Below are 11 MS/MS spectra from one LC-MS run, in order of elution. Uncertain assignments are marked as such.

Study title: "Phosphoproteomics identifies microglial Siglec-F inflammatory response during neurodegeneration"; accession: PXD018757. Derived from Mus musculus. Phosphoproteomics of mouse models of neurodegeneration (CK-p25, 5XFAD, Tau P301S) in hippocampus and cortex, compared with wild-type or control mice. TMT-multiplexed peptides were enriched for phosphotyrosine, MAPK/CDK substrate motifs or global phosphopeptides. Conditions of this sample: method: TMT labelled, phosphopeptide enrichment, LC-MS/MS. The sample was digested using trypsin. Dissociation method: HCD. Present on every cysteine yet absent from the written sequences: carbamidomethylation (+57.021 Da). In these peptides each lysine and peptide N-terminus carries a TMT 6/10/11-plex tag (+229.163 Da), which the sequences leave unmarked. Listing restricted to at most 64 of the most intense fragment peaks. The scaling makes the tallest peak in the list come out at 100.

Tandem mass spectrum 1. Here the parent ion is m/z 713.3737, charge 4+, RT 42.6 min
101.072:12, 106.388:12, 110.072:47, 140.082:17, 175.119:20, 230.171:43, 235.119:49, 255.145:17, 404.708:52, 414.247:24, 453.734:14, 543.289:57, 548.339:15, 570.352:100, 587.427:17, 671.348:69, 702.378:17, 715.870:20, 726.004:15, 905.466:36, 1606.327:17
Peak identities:
101.072  imm Q
110.072  imm H
175.119  y(1)+
230.171  tag ion
235.119  int(PH)
255.145  y(2)-NH3+
404.708  y(7)++
414.247  y(4)+
543.289  y(5)+
570.352  b(6)-H3PO4++
587.427  b(1)+
671.348  y(6)+
702.378  b(8)-H2O++
905.466  y(8)+
Interpretation: KPERTS[Phospho]PSPPTQTPHQEAAPR [80%]; alternatively KPERT[Phospho]SPSPPTQTPHQEAAPR [5%]; alternatively none of these [15%]
The fragments leave the site open.
Protein: Anion exchange protein 2 (Slc4a2, P13808)
Observed mass: 2849.466 Da

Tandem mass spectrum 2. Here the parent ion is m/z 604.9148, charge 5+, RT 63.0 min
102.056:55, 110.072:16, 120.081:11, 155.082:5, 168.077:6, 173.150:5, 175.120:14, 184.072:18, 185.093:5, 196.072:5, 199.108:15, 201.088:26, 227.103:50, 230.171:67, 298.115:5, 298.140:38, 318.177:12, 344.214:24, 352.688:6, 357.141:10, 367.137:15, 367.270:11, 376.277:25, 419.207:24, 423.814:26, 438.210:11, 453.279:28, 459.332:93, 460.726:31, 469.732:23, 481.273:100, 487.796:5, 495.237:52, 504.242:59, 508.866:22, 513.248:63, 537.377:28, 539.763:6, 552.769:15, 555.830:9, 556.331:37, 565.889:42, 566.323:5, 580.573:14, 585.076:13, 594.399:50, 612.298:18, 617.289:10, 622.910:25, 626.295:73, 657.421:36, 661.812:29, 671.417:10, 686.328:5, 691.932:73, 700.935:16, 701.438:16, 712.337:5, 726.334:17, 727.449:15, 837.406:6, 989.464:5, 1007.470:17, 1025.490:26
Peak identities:
102.056  imm E
110.072  imm H
155.082  int(PG)
185.093  int(SP)
199.108  int(PE-CO)
201.088  int(EA)
227.103  int(PE)
230.171  tag ion
298.140  int(PEA)
318.177  b(4)++
344.214  b(1)+
352.688  b(5)-H2O++
357.141  int(PGSD)
367.270  y(2)++
376.277  y(1)+
419.207  b(6)++
423.814  y(3)++
453.279  a(2)+
459.332  y(4)++
460.726  b(7)-H2O++
469.732  b(7)++
481.273  b(2)+
504.242  b(8)-H2O++
508.866  y(5)++
513.248  b(8)++
537.377  y(6)++
552.769  b(9)-H2O++
565.889  y(7)++
594.399  y(8)++
617.289  b(10)-H2O++
622.910  y(9)++
626.295  b(10)++
657.421  y(10)-H3PO4++
661.812  b(11)++
700.935  y(11)-H3PO4++
701.438  y(11)-H3PO4++ isotope
726.334  b(12)++
837.406  b(6)+
1007.470  b(8)-H2O+
1025.490  b(8)+
Interpretation: NHPGSDTSPEAEASS[Phospho]GGGGVALKK [85%]; alternatively NHPGSDTSPEAEAS[Phospho]SGGGGVALKK [15%]
The fragments leave the site open.
Modified residues: phosphorylation on S15
Protein: Large neutral amino acids transporter small subunit 2 (Slc7a8, Q9QXW9)
Observed mass: 3019.538 Da
Order not fixed by the main ion series: P3-G4, S5-D6, P9-E10, A13-S15

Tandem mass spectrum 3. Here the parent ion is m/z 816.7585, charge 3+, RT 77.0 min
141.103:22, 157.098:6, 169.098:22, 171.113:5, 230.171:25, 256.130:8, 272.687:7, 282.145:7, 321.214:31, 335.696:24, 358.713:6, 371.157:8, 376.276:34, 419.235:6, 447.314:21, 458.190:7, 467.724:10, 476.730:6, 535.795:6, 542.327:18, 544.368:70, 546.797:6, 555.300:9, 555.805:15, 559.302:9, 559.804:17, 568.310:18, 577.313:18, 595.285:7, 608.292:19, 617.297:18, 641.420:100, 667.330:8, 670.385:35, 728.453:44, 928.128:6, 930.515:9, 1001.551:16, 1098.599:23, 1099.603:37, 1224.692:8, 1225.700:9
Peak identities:
141.103  int(PA-CO)
169.098  int(PA)
230.171  tag ion
256.130  int(PAS)
272.687  y(3)++
282.145  int(PSP)
321.214  y(4)++
335.696  b(4)-H3PO4++
371.157  int(PASD)
376.276  y(1)+
447.314  y(2)+
458.190  int(PASDS)
467.724  b(6)-H2O++
476.730  b(6)++
542.327  b(3)-H3PO4+
544.368  y(3)+
577.313  b(9)-H3PO4++
617.297  b(9)-H2O++
641.420  y(4)+
667.330  b(10)-NH3++
670.385  b(4)-H3PO4+
728.453  y(5)+
930.515  y(7)+
1001.551  y(8)+
1098.599  y(9)+
Interpretation: RSS[Phospho]QPSPTTVPASDSPPAK [60%]; alternatively RS[Phospho]SQPSPTTVPASDSPPAK [30%]
The fragments leave the site open.
Protein: MAP7 domain-containing protein 1 (Map7d1, A2AJI0)
Observed mass: 2447.254 Da

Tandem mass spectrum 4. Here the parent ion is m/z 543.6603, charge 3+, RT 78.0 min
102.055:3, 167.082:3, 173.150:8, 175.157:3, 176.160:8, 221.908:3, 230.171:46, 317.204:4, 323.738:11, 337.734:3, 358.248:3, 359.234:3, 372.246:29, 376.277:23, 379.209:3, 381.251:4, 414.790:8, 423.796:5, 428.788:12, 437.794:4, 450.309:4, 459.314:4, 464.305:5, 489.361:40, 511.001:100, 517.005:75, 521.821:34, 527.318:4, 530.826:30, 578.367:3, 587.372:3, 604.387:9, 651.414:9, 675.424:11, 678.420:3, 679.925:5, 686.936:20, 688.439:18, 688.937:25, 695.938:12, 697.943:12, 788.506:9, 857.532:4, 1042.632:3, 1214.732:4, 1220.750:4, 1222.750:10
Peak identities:
230.171  tag ion
317.204  b(1)+
337.734  b(2)++
372.246  b(3)-H3PO4++
376.277  y(1)+
428.788  b(4)-H3PO4++
464.305  b(5)-H3PO4++
489.361  y(2)+
511.001  prec-H3PO4+++
521.821  b(6)-H3PO4++
578.367  b(7)-H3PO4++
604.387  y(3)+
675.424  y(4)+
788.506  y(5)+
857.532  y(6)-H3PO4+
1042.632  b(6)-H3PO4+
Interpretation: SKS[Phospho]LADIK [98%]
Modified residues: phosphorylation on S3
Protein: Calmodulin-regulated spectrin-associated protein 2 (Camsap2, Q8C1B1)
Observed mass: 1627.959 Da
Order not fixed by the main ion series: none

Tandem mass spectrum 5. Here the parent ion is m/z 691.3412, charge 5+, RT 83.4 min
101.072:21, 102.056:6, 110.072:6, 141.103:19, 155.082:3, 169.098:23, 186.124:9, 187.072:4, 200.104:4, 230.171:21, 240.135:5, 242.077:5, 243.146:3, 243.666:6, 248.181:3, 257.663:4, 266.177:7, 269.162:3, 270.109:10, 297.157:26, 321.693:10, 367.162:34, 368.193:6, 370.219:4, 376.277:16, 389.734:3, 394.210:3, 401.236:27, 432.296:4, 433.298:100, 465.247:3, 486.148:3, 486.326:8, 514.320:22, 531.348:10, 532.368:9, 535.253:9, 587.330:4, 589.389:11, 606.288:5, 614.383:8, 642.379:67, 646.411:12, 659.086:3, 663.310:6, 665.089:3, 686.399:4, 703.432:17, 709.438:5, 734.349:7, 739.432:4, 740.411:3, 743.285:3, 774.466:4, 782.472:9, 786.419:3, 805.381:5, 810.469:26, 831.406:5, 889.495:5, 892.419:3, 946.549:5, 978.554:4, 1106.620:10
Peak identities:
101.072  imm Q
102.056  imm E
141.103  int(PA-CO)
155.082  int(PG)
169.098  int(PA)
187.072  int(GE)
200.104  int(AQ)
230.171  tag ion
240.135  int(APA)
270.109  int(PGD)
297.157  int(QPA)
367.162  int(PPGD)
368.193  int(APAQ)
376.277  y(1)+
394.210  int(QPAP)
401.236  b(2)+
433.298  y(2)+
465.247  int(PAPAQ)
486.326  a(3)+
514.320  b(3)+
532.368  y(3)+
535.253  int(PPGDPA)
589.389  y(4)+
614.383  a(4)+
642.379  b(4)+
646.411  y(5)+
686.399  y(6)-NH3+
703.432  y(6)+
739.432  b(5)+
774.466  y(7)+
782.472  a(6)+
810.469  b(6)+
889.495  y(8)+
978.554  b(8)+
1106.620  b(9)+
Interpretation: GNLQPAPAQPPGDPAAQAS[Phospho]VSNGEDAGGGVGK [45%]; alternatively GNLQPAPAQPPGDPAAQASVS[Phospho]NGEDAGGGVGK [40%]
The fragments leave the site open.
Protein: Ubiquitin domain-containing protein UBFD1 (Ubfd1, Q78JW9)
Observed mass: 3451.670 Da

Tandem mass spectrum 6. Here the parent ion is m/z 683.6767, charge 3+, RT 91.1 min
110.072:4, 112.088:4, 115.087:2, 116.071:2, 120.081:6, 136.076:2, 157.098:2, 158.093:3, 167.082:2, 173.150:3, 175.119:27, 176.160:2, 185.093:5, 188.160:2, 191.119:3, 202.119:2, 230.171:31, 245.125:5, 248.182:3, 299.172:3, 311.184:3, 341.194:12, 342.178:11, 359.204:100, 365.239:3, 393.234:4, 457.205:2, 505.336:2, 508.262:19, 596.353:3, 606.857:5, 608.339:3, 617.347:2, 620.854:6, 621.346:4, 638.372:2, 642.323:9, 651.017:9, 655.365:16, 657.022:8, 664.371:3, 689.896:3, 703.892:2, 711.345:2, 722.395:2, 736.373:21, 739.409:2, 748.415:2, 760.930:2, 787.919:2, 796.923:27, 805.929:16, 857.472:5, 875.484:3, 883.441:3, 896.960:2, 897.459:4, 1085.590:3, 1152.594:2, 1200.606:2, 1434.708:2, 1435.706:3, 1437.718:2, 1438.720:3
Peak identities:
112.088  imm R-NH3
120.081  imm F
136.076  imm Y
157.098  int(PS-CO)
158.093  y(1)-NH3+
167.082  int(PS-H2O)
175.119  y(1)+
185.093  int(PS)
230.171  tag ion
245.125  y(2)-NH3+
341.194  y(3)-H2O+
342.178  y(3)-NH3+
359.204  y(3)+
365.239  a(1)+
393.234  b(1)+
457.205  y(4)-NH3+
505.336  int(FK)
508.262  b(2)+
608.339  y(9)-H3PO4++
620.854  b(6)++
621.346  b(3)+
642.323  y(6)+
651.017  prec-H3PO4+++
655.365  b(7)-H3PO4++
703.892  b(8)-H3PO4++
711.345  y(7)-H3PO4+
722.395  y(11)-H3PO4++
736.373  b(4)+
739.409  b(9)-H3PO4++
796.923  b(10)-H3PO4++
883.441  b(5)+
Interpretation: YDLDFKS[Phospho]PADPSR [99%]
Modified residues: phosphorylation on S7
Protein: Gamma-enolase (Eno2, P17183)
Observed mass: 2048.008 Da
Order not fixed by the main ion series: P8-D10, P11-S12

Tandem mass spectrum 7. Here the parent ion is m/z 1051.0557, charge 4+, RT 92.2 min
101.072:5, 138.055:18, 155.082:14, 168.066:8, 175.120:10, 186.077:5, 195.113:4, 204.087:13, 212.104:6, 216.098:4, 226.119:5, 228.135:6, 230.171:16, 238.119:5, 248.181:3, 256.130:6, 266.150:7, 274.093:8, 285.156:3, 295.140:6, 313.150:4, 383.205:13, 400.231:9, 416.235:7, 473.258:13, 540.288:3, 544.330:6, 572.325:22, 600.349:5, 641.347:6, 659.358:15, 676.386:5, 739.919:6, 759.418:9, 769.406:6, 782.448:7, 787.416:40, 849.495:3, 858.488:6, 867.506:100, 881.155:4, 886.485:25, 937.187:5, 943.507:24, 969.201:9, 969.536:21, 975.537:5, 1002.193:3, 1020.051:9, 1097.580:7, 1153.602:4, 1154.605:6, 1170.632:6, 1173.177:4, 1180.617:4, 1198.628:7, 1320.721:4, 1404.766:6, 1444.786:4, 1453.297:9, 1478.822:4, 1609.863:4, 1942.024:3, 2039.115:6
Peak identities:
101.072  imm Q
155.082  int(GP)
175.120  y(1)+
195.113  int(PP)
212.104  int(GPG)
216.098  int(SQ)
226.119  int(PQ)
228.135  int(QV)
230.171  tag ion
238.119  int(PGT-H2O)
256.130  int(PGT)
266.150  int(PPA)
285.156  int(QVG)
313.150  int(GPGT)
383.205  y(3)-NH3+
400.231  y(3)+
416.235  b(2)+
473.258  b(3)+
544.330  a(4)+
572.325  b(4)+
600.349  y(5)+
641.347  b(5)-H2O+
659.358  b(5)+
759.418  a(6)+
769.406  b(6)-H2O+
782.448  y(20)+++
787.416  b(6)+
849.495  y(8)-H2O+
858.488  a(7)+
867.506  y(8)+
886.485  b(7)+
943.507  b(8)+
1097.580  b(10)+
1153.602  y(11)+
1170.632  a(11)+
1173.177  y(20)++
1180.617  b(11)-H2O+
1198.628  b(11)+
1320.721  y(23)-H3PO4++
1404.766  y(25)-H3PO4++
1453.297  y(26)-H3PO4++
Interpretation: GEGVSQVGPGTPPAPES[Phospho]PRKPISGVQGNDPGISLPQR [80%]; alternatively GEGVSQVGPGTPPAPESPRKPIS[Phospho]GVQGNDPGISLPQR [10%]
The fragments leave the site open.
Protein: 182 kDa tankyrase-1-binding protein (Tnks1bp1, P58871)
Observed mass: 4200.194 Da

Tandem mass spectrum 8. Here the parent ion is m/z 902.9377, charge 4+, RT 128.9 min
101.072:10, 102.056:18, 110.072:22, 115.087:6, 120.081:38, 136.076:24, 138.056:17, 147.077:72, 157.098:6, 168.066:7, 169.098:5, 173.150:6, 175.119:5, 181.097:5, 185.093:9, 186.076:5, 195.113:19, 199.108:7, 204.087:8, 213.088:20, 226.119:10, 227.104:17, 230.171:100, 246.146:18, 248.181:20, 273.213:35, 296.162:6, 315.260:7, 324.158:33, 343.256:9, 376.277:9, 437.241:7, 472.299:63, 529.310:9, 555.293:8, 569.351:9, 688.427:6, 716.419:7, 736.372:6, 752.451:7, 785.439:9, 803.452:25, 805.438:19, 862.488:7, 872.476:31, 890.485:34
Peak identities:
101.072  imm Q
102.056  imm E
120.081  imm F
147.077  y(1)+
230.171  tag ion
246.146  y(2)+
315.260  a(1)+
324.158  int(PPE)
343.256  b(1)+
437.241  int(PPEL)
472.299  b(2)+
569.351  b(3)+
688.427  a(4)+
716.419  b(4)+
785.439  b(5)-H2O+
803.452  b(5)+
862.488  a(6)+
872.476  b(6)-H2O+
890.485  b(6)+
Interpretation: IEPFSSPPELPDVM[Oxidation]KPQDS[Phospho]GGSANEQAVQ [35%]; alternatively IEPFSSPPELPDVM[Oxidation]KPQDSGGS[Phospho]ANEQAVQ [30%]; alternatively IEPFSS[Phospho]PPELPDVM[Oxidation]KPQDSGGSANEQAVQ [25%]
The fragments leave the site open.
Protein: Elongin-B (Elob, P62869)
Observed mass: 3607.722 Da

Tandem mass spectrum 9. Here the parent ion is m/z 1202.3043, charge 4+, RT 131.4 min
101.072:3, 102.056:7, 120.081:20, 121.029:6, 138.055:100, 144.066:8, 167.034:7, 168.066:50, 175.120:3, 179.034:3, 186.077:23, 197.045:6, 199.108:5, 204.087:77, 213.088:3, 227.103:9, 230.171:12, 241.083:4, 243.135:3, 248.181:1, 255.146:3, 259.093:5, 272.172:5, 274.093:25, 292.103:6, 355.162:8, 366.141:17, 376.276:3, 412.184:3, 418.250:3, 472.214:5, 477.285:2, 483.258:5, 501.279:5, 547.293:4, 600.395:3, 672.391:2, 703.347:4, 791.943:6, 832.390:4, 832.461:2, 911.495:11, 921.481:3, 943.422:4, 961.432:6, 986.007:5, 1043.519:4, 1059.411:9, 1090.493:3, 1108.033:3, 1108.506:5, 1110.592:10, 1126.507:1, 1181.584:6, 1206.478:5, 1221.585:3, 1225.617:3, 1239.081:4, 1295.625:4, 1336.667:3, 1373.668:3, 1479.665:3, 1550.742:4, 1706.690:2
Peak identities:
101.072  imm Q
102.056  imm E
120.081  imm F
175.120  y(1)+
230.171  tag ion
255.146  y(2)-NH3+
272.172  y(2)+
355.162  int(PEQ)
412.184  int(PEQG)
418.250  b(2)+
501.279  y(4)+
547.293  b(3)+
672.391  int(KDAQ)
703.347  b(5)-H3PO4+
791.943  y(12)++
832.390  b(6)-H3PO4+
911.495  y(8)+
921.481  y(15)++
961.432  b(7)-H3PO4+
986.007  y(16)++
1043.519  y(17)++
1059.411  b(7)+
1108.033  y(18)++
1108.506  b(8)-H3PO4+
1110.592  y(10)+
1181.584  y(19)++
1206.478  b(8)+
1221.585  b(9)-H3PO4+
1225.617  y(11)+
1239.081  y(20)++
1295.625  y(21)++
1373.668  y(23)++
1479.665  b(11)-H3PO4+
1550.742  y(26)++
1706.690  b(12)+
Interpretation: TSESS[Phospho]EEFLEEEPEQGVIDFEDESGDKDAQPALETQPR [50%]; alternatively TSES[Phospho]SEEFLEEEPEQGVIDFEDESGDKDAQPALETQPR [50%]
The fragments leave the site open.
Protein: Soluble lamin-associated protein of 75 kDa (Fam169a, Q5XG69)
Observed mass: 4805.188 Da

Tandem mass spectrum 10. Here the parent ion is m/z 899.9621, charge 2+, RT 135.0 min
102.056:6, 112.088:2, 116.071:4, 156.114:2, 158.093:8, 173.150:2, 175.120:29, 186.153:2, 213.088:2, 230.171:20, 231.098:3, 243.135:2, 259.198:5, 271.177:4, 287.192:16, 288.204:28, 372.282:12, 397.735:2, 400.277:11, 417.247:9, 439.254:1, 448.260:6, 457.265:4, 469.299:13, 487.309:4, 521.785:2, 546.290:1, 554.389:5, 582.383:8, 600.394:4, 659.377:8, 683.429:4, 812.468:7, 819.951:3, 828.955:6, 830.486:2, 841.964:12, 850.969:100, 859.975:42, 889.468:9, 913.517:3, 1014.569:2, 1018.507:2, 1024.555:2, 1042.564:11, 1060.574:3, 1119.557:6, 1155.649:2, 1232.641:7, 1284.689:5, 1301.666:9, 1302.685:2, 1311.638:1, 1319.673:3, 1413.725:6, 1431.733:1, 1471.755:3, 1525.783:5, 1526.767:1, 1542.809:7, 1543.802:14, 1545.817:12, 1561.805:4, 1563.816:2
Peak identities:
102.056  imm E
112.088  imm R-NH3
158.093  y(1)-NH3+
175.120  y(1)+
213.088  int(TE-H2O)
230.171  tag ion
231.098  int(TE)
243.135  int(EL)
259.198  a(1)+
271.177  y(2)-NH3+
287.192  b(1)+
288.204  y(2)+
372.282  a(2)+
400.277  b(2)+
417.247  y(3)+
469.299  b(3)-H3PO4+
546.290  y(4)+
582.383  b(4)-H3PO4+
659.377  y(5)+
683.429  b(5)-H3PO4+
812.468  b(6)-H3PO4+
850.969  prec-H3PO4++
889.468  y(7)+
913.517  b(7)-H3PO4+
1018.507  y(8)+
1042.564  b(8)-H3PO4+
1119.557  y(9)+
1155.649  b(9)-H3PO4+
1232.641  y(10)+
1284.689  b(10)-H3PO4+
1301.666  y(11)-H3PO4+
1413.725  b(11)-H3PO4+
Interpretation: GLS[Phospho]LTETELEELR [98%]
Modified residues: phosphorylation on S3
Protein: Coiled-coil domain-containing protein 136 (Ccdc136, Q3TVA9)
Observed mass: 1797.910 Da
Order not fixed by the main ion series: T7-E8

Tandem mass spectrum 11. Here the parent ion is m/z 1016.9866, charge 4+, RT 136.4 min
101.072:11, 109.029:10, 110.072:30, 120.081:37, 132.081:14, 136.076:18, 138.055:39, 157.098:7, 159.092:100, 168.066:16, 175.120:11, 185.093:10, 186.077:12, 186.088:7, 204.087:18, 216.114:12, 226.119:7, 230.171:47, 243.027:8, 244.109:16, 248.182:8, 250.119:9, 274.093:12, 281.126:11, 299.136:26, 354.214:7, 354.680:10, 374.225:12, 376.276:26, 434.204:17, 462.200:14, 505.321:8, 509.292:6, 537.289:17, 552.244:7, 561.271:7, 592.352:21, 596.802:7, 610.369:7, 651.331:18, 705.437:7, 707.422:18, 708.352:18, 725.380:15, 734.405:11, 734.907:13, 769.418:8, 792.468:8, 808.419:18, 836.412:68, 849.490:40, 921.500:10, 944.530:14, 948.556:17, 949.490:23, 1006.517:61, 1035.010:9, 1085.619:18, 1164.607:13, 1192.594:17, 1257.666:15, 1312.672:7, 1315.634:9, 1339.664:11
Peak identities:
101.072  imm Q
110.072  imm H
120.081  imm F
136.076  imm Y
157.098  int(VG)
159.092  imm W
185.093  int(PS)
186.088  int(GQ)
216.114  int(GW-CO)
230.171  tag ion
244.109  int(GW)
281.126  int(PSN-H2O)
299.136  int(PSN)
374.225  b(2)+
376.276  y(1)+
462.200  int(PSNY)
505.321  y(2)+
509.292  a(3)+
537.289  b(3)+
561.271  int(PSNYV)
592.352  y(3)+
651.331  b(4)+
705.437  y(4)+
708.352  b(5)+
734.405  y(12)++
734.907  y(12)++ isotope
792.468  y(5)+
808.419  a(6)+
836.412  b(6)+
849.490  y(6)+
921.500  a(7)+
948.556  y(7)+
949.490  b(7)+
1006.517  b(8)+
1085.619  y(8)+
1164.607  a(9)+
1192.594  b(9)+
1257.666  y(10)+
1339.664  b(10)+
Interpretation: GSYNGQIGWFPSNYVTEEGDS[Phospho]PLGDHVGSLSEK [55%]; alternatively GSYNGQIGWFPS[Phospho]NYVTEEGDSPLGDHVGSLSEK [20%]; alternatively GSYNGQIGWFPSNY[Phospho]VTEEGDSPLGDHVGSLSEK [15%]; alternatively GSYNGQIGWFPSNYVT[Phospho]EEGDSPLGDHVGSLSEK [10%]
The fragments leave the site open.
Protein: SH2/SH3 adapter protein Nck1 (Nck1, Q99M51)
Observed mass: 4063.917 Da